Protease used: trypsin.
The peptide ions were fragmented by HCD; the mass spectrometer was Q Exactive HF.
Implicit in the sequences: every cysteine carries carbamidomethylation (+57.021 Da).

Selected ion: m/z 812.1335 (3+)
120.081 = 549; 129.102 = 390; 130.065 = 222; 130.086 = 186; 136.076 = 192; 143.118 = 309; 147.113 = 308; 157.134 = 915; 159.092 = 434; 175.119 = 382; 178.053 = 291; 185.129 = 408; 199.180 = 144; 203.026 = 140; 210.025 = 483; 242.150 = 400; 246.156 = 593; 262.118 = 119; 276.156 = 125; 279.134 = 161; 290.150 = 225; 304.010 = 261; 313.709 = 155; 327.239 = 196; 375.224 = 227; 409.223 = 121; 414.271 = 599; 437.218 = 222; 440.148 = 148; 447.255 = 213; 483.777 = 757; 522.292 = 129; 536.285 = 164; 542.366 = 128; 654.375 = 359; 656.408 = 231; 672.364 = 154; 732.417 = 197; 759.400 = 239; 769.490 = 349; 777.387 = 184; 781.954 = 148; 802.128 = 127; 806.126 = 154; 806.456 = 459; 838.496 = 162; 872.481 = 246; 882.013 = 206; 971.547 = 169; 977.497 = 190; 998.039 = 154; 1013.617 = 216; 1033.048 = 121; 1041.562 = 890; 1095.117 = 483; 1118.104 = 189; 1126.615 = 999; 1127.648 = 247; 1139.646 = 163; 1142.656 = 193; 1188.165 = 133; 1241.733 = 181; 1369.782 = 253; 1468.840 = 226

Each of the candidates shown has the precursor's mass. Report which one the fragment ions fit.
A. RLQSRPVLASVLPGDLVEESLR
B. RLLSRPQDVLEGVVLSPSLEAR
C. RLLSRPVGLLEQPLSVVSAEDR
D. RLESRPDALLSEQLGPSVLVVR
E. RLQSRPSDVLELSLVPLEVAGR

B; RLLSRPQDVLEGVVLSPSLEAR.

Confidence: confident, 99%
Interpreted peaks:
* 175.12 = y(1)
* 246.16 = y(2)
* 672.36 = y(6)
* 759.40 = y(7)
* 872.48 = y(8)
* 971.55 = y(9)
* 1127.65 = y(11)
* 1468.84 = y(14)
* 1139.65 = y(21)^2+
* 313.71 = b(5)^2+
* 483.78 = b(8)^2+
* 654.38 = b(11)^2+
* 732.42 = b(13)^2+
* 781.95 = b(14)^2+
* 838.50 = b(15)^2+
* 882.01 = b(16)^2+
* 1095.12 = b(20)^2+
* 806.13 = parent-18^3+
* 806.46 = parent-17^3+